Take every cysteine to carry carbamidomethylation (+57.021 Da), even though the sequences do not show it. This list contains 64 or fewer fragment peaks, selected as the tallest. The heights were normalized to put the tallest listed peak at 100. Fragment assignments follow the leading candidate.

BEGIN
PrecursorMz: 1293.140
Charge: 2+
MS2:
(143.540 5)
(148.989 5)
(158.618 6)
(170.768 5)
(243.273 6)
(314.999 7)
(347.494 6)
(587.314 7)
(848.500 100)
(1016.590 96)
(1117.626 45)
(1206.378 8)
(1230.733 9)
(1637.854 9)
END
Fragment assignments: 848.500 y8 | 1016.590 y10 | 1230.733 y12 | 1637.854 y15
Likeliest peptide: LSSAATNSSEDEYLTPAPPPLPTAR (low, 60%); none of these (low, 40%)

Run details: The study covers Spodoptera frugiperda and Trichoplusia ni. The sample: strain: High Five; material: cells; extract: tryptic peptides, high pH reversed-phase prefractionated; method: MaxQuant Andromeda peak list, HCD FTMS. The protease here was trypsin. Where isotope peaks gave a fragment's charge, it was converted to its singly charged m/z.